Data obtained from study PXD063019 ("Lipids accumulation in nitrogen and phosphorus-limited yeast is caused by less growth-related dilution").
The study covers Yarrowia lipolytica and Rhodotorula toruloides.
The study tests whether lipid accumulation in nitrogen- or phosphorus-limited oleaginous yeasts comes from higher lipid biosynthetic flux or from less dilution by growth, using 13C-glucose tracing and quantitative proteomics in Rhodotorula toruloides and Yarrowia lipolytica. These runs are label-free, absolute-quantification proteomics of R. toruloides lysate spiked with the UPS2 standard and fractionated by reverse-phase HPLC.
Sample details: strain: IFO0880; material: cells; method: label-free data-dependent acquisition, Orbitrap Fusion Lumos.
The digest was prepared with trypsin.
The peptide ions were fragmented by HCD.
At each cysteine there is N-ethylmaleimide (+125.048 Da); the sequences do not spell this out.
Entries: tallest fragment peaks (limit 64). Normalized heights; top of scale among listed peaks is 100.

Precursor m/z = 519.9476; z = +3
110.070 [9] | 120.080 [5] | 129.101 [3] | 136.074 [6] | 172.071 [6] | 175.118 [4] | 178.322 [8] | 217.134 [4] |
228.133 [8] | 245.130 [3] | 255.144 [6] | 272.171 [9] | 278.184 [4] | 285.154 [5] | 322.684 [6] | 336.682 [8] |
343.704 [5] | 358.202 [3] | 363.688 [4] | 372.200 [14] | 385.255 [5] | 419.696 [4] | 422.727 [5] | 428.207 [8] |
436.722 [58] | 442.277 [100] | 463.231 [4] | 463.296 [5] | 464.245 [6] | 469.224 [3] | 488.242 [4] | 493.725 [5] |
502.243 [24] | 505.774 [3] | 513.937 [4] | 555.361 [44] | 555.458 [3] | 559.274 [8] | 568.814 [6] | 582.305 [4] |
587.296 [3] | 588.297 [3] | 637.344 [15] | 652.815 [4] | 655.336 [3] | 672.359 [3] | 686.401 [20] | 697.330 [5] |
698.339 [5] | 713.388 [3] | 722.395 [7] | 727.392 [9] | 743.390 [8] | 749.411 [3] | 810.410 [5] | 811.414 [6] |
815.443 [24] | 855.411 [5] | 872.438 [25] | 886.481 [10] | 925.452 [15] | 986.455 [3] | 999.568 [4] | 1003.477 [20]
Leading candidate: NGLHHLAEMLGLPR
Est. probability: 99%
Modifications: none
Chemical formula: C68H112N22O18S
Share of listed intensity explained: 78%
Backbone bonds with an ion: 13 of 13
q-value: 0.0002
Peak annotations: y4 442.277 | b8²⁺ 436.722 | y5 555.361 | b8 872.438 | y7 815.443 | b9²⁺ 502.243 | b9 1003.477 | y6 686.401 | y11²⁺ 637.344 | b7²⁺ 372.200 | y8 886.481 | imm. H 110.070 | y2 272.171 | b8-NH3²⁺ 428.207 | b5 559.274 | b7 743.390 | b6²⁺ 336.682 | y13²⁺ 722.395 | y10²⁺ 568.814 | y2-NH3 255.144 | b2 172.071 | y3 385.255 | b8-NH3 855.411 | b3 285.154 | b9-NH3²⁺ 493.725 | y6²⁺ 343.704 | b7-NH3²⁺ 363.688 | y1 175.118 | y9 999.568 | y5²⁺ 278.184 | int(ML-CO) 217.134 | b6 672.359 | int(ML) 245.130 | b9-NH3 986.455 | b11²⁺ 587.296 | y13-H2O²⁺ 713.388 | b6-NH3 655.336